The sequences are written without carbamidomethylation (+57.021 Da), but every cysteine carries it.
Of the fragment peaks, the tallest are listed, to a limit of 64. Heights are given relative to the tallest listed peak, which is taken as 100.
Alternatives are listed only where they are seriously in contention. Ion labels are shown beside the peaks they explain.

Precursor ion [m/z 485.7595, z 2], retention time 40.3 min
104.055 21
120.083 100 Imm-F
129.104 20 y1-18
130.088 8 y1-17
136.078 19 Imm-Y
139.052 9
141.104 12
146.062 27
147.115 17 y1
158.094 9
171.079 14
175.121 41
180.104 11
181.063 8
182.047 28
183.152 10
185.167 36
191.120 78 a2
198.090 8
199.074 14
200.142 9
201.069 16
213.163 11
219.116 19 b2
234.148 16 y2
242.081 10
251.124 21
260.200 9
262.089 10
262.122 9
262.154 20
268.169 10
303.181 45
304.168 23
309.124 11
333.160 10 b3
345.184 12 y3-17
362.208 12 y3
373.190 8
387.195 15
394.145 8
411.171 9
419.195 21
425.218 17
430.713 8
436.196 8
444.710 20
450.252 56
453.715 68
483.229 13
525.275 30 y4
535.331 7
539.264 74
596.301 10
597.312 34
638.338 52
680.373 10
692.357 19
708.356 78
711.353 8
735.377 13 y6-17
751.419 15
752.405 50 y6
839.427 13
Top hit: AFNLYQSK (0.99)
Mods: none | Theoretical neutral mass: 969.4920 Da | Mass error: +12.8 ppm | Intensity explained: 28% | Neutral mass: 969.504 Da | Order not shown by the fragments: A1-F2

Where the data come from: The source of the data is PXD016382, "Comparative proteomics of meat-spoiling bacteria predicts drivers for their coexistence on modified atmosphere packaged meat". The sample: material: bacterial cells; medium: meat simulation medium; time: exponential growth phase. Digestion enzyme: trypsin. The fragmentation method was HCD, and the measurements were made on Q Exactive HF-X.